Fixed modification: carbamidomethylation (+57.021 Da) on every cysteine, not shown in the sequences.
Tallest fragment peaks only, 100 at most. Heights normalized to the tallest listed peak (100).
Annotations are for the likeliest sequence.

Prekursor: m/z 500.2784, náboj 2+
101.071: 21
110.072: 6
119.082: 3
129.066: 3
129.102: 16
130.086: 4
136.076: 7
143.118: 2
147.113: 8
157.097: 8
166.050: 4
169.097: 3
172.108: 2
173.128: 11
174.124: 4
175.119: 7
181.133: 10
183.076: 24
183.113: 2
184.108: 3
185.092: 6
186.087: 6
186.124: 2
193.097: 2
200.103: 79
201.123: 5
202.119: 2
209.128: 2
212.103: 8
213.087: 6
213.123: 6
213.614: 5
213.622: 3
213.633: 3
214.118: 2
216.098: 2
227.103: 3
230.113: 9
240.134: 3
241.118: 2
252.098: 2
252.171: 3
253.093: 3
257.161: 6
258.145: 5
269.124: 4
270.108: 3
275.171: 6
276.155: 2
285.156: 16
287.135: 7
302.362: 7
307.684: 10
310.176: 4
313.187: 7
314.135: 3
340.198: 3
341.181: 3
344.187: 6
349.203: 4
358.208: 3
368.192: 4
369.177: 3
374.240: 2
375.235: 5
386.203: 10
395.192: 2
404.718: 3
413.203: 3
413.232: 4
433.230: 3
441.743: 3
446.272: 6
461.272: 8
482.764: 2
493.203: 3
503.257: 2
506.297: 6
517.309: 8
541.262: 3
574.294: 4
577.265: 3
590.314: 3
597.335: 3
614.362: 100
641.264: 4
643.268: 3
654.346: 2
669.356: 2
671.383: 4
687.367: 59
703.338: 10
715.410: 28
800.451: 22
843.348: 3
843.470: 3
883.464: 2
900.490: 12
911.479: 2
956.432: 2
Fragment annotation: 175.119 (y1 +R), 375.235 (y3 +SL), 446.272 (y4 +A), 517.309 (y5 +A), 614.362 (y6 +P), 307.684 (y6++), 715.410 (y7 +T), 358.208 (y7++), 843.470 (y8 +Q), 900.490 (y9 +G), 157.097 (b2 +VG), 285.156 (b3 +Q), 386.203 (b4 +T), 597.335 (y6-NH3), 349.203 (y7-H2O++), 413.232 (y8-H2O++), 883.464 (y9-NH3), 441.743 (y9-H2O++), 368.192 (b4-H2O), 369.177 (b4-NH3), 129.102 (a2), 257.161 (a3), 212.103 (int. AAS-H2O), 230.113 (int. AAS), 240.134 (int. PAA), 269.124 (int. GQT-H2O), 287.135 (int. GQT), 341.181 (int. TPAA), 101.071 (imm. Q)
ID: VGQTPAASLR
Conf.: 90%
Other contenders: none
Mods: none
Formula: C42H74N14O14
Measured neutral mass: 998.542 Da
Termini: one end was not made by the enzyme

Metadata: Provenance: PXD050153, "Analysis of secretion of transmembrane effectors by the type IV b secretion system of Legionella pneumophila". Sample origin: Legionella pneumophila. Proteins were digested with trypsin. Peptides were fragmented with HCD and the spectra were recorded on Q Exactive.